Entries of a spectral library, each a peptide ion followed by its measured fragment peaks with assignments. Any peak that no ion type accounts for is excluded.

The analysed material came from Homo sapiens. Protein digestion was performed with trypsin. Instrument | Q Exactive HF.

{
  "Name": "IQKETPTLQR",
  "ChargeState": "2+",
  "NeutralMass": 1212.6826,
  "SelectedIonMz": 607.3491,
  "peaks": [[101.072,115,"imm. Q"],[175.119,919,"y1"],[225.124,156,"b2-NH3"],[242.150,356,"b2"],[486.776,150,"y8^2+"],[614.361,833,"y5"],[715.406,650,"y6"],[844.458,955,"y7"],[972.541,999,"y8"]]
}
Confidence: very strong, 99%